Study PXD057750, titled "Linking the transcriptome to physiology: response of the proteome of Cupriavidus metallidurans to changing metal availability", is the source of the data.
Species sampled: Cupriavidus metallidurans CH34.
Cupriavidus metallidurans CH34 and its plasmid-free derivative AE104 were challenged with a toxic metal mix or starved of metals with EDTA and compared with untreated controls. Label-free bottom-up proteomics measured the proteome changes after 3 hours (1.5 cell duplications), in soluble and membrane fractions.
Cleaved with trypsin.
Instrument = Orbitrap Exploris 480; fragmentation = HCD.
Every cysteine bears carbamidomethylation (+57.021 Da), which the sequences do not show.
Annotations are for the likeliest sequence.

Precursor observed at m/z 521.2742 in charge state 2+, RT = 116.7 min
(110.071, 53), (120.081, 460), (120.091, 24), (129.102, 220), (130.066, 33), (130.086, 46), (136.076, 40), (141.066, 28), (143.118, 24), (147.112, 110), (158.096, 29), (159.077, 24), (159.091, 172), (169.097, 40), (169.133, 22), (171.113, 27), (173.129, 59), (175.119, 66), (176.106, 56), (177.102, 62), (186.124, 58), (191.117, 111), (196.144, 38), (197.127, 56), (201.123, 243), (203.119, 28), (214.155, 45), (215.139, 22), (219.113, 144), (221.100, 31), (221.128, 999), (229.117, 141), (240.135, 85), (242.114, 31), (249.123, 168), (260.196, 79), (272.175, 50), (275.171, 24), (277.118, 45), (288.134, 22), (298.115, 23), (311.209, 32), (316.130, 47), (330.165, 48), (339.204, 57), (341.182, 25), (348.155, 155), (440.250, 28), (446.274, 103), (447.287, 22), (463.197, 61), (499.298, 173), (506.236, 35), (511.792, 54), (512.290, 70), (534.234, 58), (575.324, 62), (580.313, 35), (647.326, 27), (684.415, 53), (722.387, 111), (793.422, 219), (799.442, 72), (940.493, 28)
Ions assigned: y1 = 147.112, y2 = 260.196, y3 = 446.274, y4 = 575.324, y5 = 722.387, y6 = 793.422, y7 = 940.493, b2 = 249.123, y1-H2O = 129.102, y1-NH3 = 130.086, a2 = 221.128, int(FA-CO) = 191.117, int(FA) = 219.113, int(FE) = 277.118, int(EW-CO) = 288.134, int(EW-H2O) = 298.115, int(EW) = 316.130, int(AFE) = 348.155, int(FEW) = 463.197, int(AFEW) = 534.234, imm F = 120.081, imm W = 159.091
First choice: TFAFEWLK (secure)
Modifications: none
Chemical formula: C53H72N10O12
Mass error: +0.7 ppm
Explained intensity: 61%
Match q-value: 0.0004
Observed mass: 1040.534 Da
Stretches of unproven order: none